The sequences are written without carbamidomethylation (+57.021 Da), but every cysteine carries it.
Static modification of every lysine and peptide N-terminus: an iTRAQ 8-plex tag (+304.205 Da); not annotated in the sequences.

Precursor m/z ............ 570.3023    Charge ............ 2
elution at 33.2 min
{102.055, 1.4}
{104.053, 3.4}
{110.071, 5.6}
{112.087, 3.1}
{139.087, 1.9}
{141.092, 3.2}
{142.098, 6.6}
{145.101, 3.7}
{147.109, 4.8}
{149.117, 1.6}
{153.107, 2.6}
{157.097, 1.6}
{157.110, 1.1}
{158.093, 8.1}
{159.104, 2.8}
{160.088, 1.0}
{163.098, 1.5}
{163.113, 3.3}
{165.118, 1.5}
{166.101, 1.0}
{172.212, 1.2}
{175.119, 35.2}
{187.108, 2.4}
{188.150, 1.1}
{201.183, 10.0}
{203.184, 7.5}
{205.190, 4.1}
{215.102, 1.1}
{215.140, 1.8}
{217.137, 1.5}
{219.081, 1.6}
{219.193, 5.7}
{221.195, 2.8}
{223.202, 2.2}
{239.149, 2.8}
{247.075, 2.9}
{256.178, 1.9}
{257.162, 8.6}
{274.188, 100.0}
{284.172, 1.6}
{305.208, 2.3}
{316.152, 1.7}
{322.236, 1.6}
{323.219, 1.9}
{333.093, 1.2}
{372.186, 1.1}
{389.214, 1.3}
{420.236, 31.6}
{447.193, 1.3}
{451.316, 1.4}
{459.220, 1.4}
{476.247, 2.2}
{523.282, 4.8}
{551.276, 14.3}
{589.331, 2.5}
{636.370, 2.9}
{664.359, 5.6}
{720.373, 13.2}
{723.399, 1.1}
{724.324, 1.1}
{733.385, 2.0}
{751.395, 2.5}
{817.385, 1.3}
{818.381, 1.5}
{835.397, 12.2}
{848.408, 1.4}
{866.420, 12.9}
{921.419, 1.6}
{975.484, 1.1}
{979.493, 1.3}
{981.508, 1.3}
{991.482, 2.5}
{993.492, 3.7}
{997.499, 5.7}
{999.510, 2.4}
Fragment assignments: {"175.119": "y1", "274.188": "y2", "389.214": "y3", "476.247": "y4", "589.331": "y5", "720.373": "y6", "420.236": "b1", "551.276": "b2", "664.359": "b3", "751.395": "b4", "866.420": "b5", "157.110": "y1-18", "158.093": "y1-17", "256.178": "y2-18", "257.162": "y2-17", "372.186": "y3-17", "459.220": "y4-17", "733.385": "b4-18", "848.408": "b5-18", "523.282": "a2", "636.370": "a3", "723.399": "a4", "187.108": "internal DV-28", "215.102": "internal DV", "316.152": "internal LSD", "447.193": "internal MLSD", "104.053": "immonium M", "112.087": "immonium R-17"}
Call: DMLSDVR - high
Chemical formula: C40[13C]7H82N13[15N]O16S; Calculated mass: 1138.5959 Da; Precursor mass error: -5.1 ppm; Intensity explained: 67%; Observed mass: 1138.590 Da; Residues whose order the peaks leave open: none

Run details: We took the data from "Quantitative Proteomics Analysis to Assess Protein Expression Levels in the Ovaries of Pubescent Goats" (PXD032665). The sample was prepared from Capra hircus. Sample details: strain: Anhui white goat; material: ovary; itraq mix: prepubertal and pubertal ovaries. The proteins had been digested by trypsin. Note that the instrument was Q Exactive HF.